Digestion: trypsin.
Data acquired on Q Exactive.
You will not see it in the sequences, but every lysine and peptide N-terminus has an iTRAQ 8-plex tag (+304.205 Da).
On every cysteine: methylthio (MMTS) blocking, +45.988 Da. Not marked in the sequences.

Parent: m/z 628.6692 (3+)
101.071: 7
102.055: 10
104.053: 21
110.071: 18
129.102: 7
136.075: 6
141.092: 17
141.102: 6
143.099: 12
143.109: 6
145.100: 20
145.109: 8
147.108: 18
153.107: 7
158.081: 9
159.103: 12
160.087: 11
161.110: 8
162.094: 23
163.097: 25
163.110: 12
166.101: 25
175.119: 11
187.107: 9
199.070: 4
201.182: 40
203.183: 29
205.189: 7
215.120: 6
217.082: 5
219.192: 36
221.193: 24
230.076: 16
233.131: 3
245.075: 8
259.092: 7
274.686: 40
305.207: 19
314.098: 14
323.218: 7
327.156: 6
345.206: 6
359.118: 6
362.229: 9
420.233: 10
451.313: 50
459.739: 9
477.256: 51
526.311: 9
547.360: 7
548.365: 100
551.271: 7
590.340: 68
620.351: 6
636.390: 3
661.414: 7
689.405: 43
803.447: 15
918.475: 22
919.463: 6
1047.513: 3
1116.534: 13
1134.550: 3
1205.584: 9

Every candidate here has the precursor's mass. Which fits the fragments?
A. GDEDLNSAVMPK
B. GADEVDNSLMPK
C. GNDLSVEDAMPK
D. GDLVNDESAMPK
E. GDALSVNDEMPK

D fits best.

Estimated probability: 0.99
Labelled peaks: y(2) 548.365, b(3) 590.340, b(2) 477.256, y(1) 451.313, b(4) 689.405, y(2)++ 274.686, b(6) 918.475, imm M 104.053, cleaved tag 305.207, internal ND 230.076, b(5) 803.447, b(8)-H2O 1116.534, imm E 102.055, b(1) 362.229, b(9) 1205.584, internal DE 245.075, a(4) 661.414, internal NDE 359.118, internal ES 217.082, internal ES-H2O 199.070, b(7) 1047.513, b(8) 1134.550